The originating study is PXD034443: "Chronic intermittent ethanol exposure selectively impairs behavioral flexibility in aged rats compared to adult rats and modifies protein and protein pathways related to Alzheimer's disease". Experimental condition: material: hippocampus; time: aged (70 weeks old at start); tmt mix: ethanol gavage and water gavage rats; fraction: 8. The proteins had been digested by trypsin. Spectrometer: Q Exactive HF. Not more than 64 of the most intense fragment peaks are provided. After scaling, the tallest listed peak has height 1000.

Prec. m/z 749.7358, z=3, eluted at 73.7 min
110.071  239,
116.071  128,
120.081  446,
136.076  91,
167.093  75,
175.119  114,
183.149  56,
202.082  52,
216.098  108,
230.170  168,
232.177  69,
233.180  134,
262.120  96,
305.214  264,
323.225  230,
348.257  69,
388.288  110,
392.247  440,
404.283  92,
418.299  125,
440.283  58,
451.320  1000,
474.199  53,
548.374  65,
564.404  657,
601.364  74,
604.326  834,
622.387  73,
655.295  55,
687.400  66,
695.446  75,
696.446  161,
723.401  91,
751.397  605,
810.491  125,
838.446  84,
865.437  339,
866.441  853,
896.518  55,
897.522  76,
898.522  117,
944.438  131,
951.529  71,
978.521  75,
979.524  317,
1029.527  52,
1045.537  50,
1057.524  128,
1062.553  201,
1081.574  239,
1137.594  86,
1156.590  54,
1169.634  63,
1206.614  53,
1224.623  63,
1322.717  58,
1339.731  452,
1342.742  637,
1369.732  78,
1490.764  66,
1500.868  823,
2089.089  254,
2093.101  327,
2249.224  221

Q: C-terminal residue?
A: Lysine, i.e. K.

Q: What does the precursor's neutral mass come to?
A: 2246.186 Da, where the mass equals 3 times (m/z − 1.00728).

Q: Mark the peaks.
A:
immonium F	120.081
whole tag	305.214
b1	392.247
y1	451.320
internal PDFN	474.199
y2	564.404
b3	604.326
y3	695.446
a4	723.401
b4	751.397
b5	865.437
y5	896.518
b6	978.521

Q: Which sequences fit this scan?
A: [+304.2071]-SPDFNLTGSQSNMLK[+304.2071] 99%

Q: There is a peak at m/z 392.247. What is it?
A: m/z: 392.247 | Ion: b1 | Description: the first residue (S), charge 1+

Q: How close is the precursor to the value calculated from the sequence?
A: The calculated m/z is 749.7360, so the error is -0.3 ppm.

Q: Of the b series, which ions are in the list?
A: b1, b3, b4, b5 and b6.